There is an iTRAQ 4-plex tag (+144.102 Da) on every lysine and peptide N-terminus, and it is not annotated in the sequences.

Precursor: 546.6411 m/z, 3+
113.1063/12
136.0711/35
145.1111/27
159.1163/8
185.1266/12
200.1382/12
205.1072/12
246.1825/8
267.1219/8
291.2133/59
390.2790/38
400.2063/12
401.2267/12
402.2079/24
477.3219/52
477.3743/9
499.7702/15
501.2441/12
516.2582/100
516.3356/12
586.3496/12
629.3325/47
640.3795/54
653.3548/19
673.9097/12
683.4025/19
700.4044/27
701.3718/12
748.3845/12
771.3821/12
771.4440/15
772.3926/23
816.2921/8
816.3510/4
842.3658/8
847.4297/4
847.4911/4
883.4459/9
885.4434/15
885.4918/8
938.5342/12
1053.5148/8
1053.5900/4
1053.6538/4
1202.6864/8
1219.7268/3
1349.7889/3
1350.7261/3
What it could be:
* AADNIAANLYSVK | 99%
Calculated monoisotopic mass: 1636.9028 Da; Precursor error: -0.8 ppm; Share of listed intensity explained: 52%; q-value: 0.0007; Order not fixed by the main ion series: A1-D3, A7-N8
Ion assignments: {"intact tag": 145.1111, "internal-IA": 185.1266, "y1": 291.2133, "y2": 390.2790, "b3": 402.2079, "y3": 477.3219, "b4": 516.2582, "b5": 629.3325, "y4": 640.3795, "b8": 885.4434, "y7": 938.5342}

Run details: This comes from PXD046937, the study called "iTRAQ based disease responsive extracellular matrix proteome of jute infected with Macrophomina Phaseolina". Species of origin: Corchorus olitorius. Sample conditions: run type: fraction series; material: seedling extracellular matrix; extract: CaCl2-extracted cell wall proteins; itraq mix: uninfected control (114), Macrophomina phaseolina infected 24 h (115), 48 h (116), 96 h (117); fraction: SCX fraction 7. Digestion was done with trypsin. The spectra were recorded on TripleTOF 6600.